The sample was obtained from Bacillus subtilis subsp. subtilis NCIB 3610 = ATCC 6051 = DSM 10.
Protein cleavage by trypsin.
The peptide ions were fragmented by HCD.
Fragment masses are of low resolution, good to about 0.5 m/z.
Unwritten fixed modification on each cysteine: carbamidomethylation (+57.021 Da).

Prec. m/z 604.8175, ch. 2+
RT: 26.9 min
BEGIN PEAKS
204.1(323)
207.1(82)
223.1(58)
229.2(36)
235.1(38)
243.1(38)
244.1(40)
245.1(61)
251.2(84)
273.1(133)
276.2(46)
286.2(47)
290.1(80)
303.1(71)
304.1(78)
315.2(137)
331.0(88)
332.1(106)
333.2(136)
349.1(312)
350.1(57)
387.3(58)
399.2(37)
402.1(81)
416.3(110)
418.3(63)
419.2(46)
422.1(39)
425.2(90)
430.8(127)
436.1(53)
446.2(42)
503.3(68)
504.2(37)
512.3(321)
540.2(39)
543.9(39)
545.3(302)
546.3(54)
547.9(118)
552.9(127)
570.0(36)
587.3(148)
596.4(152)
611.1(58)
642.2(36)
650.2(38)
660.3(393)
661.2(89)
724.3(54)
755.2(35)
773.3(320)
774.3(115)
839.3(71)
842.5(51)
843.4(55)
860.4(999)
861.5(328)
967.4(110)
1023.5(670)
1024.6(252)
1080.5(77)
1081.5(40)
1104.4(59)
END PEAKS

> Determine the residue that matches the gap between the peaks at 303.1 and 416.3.
The two peaks differ by 113.2; this matches leucine or isoleucine (L/I), residue mass 113.1.

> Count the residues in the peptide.
Length: 10 residues.

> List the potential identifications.
NAYSLDEIKR, 0.99

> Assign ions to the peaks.
mz,ion
286.2,y2-NH3+
303.1,y2+
331.0,b3-H2O+
332.1,b3-NH3+
349.1,b3+
350.1,b3+ isotope
387.3,y6++
399.2,y3-NH3+
416.3,y3+
418.3,b4-H2O+
430.8,y7++
436.1,b4+
512.3,y8++
545.3,y4+
546.3,y4+ isotope
547.9,y9++
642.2,y5-H2O+
660.3,y5+
661.2,y5+ isotope
773.3,y6+
774.3,y6+ isotope
842.5,y7-H2O+
843.4,y7-NH3+
860.4,y7+
861.5,y7+ isotope
1023.5,y8+
1024.6,y8+ isotope

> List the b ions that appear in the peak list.
b3 and b4.

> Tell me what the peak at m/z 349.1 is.
The signal at m/z 349.1 is annotated b3+: the first 3 residues (NAY), charge 1+.

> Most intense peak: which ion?
m/z 860.4 is assigned as y7+, that is, the last 7 residues (SLDEIKR), charge 1+.

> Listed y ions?
y2, y3, y4, y5, y6, y7, y8 and y9.